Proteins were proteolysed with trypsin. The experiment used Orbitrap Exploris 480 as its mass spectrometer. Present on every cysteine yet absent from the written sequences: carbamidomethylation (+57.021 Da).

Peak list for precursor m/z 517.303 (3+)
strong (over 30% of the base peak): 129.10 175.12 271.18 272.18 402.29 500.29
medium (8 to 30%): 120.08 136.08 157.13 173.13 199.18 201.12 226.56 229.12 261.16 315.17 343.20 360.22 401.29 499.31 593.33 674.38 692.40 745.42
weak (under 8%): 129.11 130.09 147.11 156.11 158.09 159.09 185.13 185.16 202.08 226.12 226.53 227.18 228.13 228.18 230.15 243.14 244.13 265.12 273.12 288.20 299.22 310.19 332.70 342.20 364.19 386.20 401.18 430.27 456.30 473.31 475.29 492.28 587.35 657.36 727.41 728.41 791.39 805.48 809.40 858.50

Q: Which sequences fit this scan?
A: SLKTYVLASNLVNK
Conf.: 0.99

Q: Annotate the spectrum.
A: 129.10 (y(1)-H2O); 130.09 (y(1)-NH3); 136.08 (immonium Y); 147.11 (y(1)); 173.13 (a(2)); 201.12 (b(2)); 243.14 (y(2)-H2O); 244.13 (y(2)-NH3); 261.16 (y(2)); 273.12 (int(ASN)); 315.17 (int(SNL)); 360.22 (y(3)); 364.19 (int(TYV)); 386.20 (int(LASN)); 430.27 (b(4)); 473.31 (y(4)); 492.28 (int(KTYV)); 587.35 (y(5)); 593.33 (b(5)); 657.36 (y(6)-NH3); 674.38 (y(6)); 692.40 (b(6)); 727.41 (y(7)-H2O); 745.42 (y(7)); 805.48 (b(7)); 858.50 (y(8))

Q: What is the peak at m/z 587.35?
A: m/z 587.35 corresponds to y(5), i.e. the last 5 residues (NLVNK), charge 1+.

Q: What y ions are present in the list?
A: y1, y2, y3, y4, y5, y6, y7 and y8.